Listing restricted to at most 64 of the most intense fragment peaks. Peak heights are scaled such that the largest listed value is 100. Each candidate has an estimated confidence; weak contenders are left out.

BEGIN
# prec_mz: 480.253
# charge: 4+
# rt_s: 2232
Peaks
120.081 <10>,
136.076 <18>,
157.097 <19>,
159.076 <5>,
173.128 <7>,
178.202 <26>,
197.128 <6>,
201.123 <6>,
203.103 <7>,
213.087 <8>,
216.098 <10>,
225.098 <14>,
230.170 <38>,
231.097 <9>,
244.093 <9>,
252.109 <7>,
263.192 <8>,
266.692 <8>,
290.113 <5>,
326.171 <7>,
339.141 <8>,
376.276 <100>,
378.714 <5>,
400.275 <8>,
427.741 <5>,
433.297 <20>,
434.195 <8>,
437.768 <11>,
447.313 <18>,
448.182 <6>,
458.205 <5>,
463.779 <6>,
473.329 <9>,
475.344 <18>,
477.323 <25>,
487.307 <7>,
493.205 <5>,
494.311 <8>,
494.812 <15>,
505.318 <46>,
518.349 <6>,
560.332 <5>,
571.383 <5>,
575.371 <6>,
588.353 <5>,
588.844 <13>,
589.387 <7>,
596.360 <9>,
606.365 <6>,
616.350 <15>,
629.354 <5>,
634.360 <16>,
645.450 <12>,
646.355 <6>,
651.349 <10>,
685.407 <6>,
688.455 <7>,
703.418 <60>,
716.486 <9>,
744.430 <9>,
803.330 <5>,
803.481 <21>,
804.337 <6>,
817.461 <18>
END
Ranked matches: {"ASGNYATVISHNPETK[+229.1629]": "99%"}
Mods: a TMT 6/10/11-plex tag on K16 | Cleavages seen: 8 of 15 | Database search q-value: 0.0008 | Order not fixed by the main ion series: A1-S2, N4-Y5, A6-H11
Peak identities:
376.28 y1
477.32 y2
606.37 y3
703.42 y4
817.46 y5
159.08 b2
216.10 b3
493.21 b5
588.35 y3-H2O
685.41 y4-H2O
339.14 SHN internal
136.08 Imm-Y
230.17 tag ion

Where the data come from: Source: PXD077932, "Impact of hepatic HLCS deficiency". Sampled organism(s): Mus musculus. The sample: run type: fraction series; material: liver; genotype: Hlcs floxed; time: 24 h fasted; tmt mix: eGFP-injected control and iCre-injected Hlcs liver knockout; fraction: 23. Cleaved with trypsin. MS/MS on Orbitrap Fusion Lumos, fragmentation by HCD.